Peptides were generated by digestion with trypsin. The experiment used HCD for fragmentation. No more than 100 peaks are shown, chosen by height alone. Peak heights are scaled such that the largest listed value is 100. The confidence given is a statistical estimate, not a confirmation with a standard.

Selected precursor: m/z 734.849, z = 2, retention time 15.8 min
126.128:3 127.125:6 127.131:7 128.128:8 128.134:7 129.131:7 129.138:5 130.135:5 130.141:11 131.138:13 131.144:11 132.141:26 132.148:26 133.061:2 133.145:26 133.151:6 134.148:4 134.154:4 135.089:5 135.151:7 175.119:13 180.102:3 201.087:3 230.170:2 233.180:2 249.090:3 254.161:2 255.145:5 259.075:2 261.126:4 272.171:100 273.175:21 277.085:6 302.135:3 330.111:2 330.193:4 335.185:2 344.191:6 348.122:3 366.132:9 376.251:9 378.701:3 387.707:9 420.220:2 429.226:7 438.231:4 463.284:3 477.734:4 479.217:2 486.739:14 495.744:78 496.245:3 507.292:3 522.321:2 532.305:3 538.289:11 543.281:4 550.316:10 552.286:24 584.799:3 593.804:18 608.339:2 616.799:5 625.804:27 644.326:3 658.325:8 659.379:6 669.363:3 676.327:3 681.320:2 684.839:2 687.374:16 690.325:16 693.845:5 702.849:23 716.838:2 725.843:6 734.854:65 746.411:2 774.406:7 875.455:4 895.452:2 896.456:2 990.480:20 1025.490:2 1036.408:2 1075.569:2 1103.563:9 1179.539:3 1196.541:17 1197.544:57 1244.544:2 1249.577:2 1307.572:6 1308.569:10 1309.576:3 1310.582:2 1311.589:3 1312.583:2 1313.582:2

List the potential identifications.
#1 [TMTpro]-ASSHSTDLM[Oxidation]EA, probability 99%

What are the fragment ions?
* 495.744 = b7++
* 734.854 = p++
* 625.804 = b9++
* 133.145 = reporter ion
* 132.148 = reporter ion
* 132.141 = reporter ion
* 552.286 = b8++
* 702.849 = p-CH4SO++
* 990.480 = b7+
* 687.374 = b4+
* 690.325 = b10++
* 486.739 = b7-H2O++
* 131.138 = reporter ion
* 131.144 = reporter ion
* 130.141 = reporter ion
* 550.316 = b3+
* 1103.563 = b8+
* 366.132 = y3+
* 376.251 = b1+
* 387.707 = b5++
* 128.128 = reporter ion
* 429.226 = b6-H2O++
* 135.151 = reporter ion
* 774.406 = b5+
* 127.131 = reporter ion
* 128.134 = reporter ion
* 129.131 = reporter ion
* 127.125 = reporter ion
* 725.843 = p-H2O++
* 659.379 = a4+
* 133.151 = reporter ion
* 277.085 = int(M[Oxidation]E)
* 130.135 = reporter ion
* 616.799 = b9-H2O++
* 129.138 = reporter ion
* 134.154 = reporter ion
* 134.148 = reporter ion
* 875.455 = b6+
* 543.281 = b8-H2O++
* 261.126 = int(LM[Oxidation])
* 438.231 = b6++
* 463.284 = b2+
* 378.701 = b5-H2O++
* 201.087 = y2-H2O+
* 126.128 = reporter ion
* 532.305 = b3-H2O+
* 302.135 = y3-CH4SO+
* 496.245 = b7++ 13C
* 249.090 = int(M[Oxidation]E-CO)
* 669.363 = b4-H2O+
* 348.122 = y3-H2O+
* 259.075 = int(M[Oxidation]E-H2O)
* 479.217 = y4+
* 746.411 = a5+
* 681.320 = b10-H2O++
* 1075.569 = a8+
* 522.321 = a3+

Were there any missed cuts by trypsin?
Missed cleavages: none.

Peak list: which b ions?
b1, b2, b3, b4, b5, b6, b7, b8, b9 and b10.

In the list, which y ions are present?
y3 and y4.